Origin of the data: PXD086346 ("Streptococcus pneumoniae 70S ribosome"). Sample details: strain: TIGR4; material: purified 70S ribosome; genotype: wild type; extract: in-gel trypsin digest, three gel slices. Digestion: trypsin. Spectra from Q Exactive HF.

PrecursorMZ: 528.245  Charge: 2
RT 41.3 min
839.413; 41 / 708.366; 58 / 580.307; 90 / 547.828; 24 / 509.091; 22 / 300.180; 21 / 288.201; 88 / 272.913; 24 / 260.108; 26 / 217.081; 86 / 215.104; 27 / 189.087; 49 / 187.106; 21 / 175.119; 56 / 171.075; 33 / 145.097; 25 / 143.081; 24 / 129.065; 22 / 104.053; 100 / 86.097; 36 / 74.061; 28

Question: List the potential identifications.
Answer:
* TDMQYELR - 0.99

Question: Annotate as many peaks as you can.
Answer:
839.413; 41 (y6) / 708.366; 58 (y5) / 580.307; 90 (y4) / 547.828; 24 (?) / 509.091; 22 (?) / 300.180; 21 (?) / 288.201; 88 (y2) / 272.913; 24 (?) / 260.108; 26 (internal-MQ) / 217.081; 86 (b2) / 215.104; 27 (?) / 189.087; 49 (a2) / 187.106; 21 (?) / 175.119; 56 (y1) / 171.075; 33 (?) / 145.097; 25 (?) / 143.081; 24 (?) / 129.065; 22 (?) / 104.053; 100 (imm M) / 86.097; 36 (imm L/I) / 74.061; 28 (a1)

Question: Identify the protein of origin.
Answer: Spermidine/putrescine import ATP-binding protein PotA (potA, Q97Q42), residues 174 to 181.